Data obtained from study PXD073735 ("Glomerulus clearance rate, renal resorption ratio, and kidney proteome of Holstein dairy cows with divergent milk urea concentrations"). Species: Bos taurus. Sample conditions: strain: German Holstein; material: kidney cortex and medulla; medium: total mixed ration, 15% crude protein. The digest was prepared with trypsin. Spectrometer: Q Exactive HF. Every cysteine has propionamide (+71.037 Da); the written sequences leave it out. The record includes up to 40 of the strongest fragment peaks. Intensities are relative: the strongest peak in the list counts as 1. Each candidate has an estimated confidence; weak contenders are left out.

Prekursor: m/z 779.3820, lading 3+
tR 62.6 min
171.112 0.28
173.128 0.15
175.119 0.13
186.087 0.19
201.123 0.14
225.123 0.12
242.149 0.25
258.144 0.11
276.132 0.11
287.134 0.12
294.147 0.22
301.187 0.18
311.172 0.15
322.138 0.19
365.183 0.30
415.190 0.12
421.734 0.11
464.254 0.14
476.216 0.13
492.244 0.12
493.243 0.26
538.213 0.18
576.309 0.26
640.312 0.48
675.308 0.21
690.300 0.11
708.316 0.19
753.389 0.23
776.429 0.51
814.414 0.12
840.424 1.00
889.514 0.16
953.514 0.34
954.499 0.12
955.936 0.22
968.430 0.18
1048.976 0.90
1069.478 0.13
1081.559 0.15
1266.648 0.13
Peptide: AVTGYTDPYTGQQISLFQAM[+15.9949]K at M+1 [90%]
Molecular formula: C104H159N25O34S; Calculated mass: 2334.1202 Da; Backbone bonds with an ion: 13 of 20
Assigned peaks:
- b2, 171.112
- internal VT-CO, 173.128
- internal GQ, 186.087
- internal VT, 201.123
- internal QI, 242.149
- internal VTG, 258.144
- internal FQ, 276.132
- internal TGQ, 287.134
- y2, 294.147
- y3-CH4SO, 301.187
- b4-H2O, 311.172
- internal TGY, 322.138
- y3, 365.183
- internal TGQQ, 415.190
- y4-NH3, 476.216
- b5, 492.244
- y4, 493.243
- y5-CH4SO, 576.309
- y5, 640.312
- internal PYTGQQ, 675.308
- b7-H2O, 690.300
- b7, 708.316
- y6, 753.389
- y7-CH4SO, 776.429
- y14++, 814.414
- y7, 840.424
- y8-CH4SO, 889.514
- y8, 953.514
- b9, 968.430
- b10, 1069.478
- y9, 1081.559
- y11, 1266.648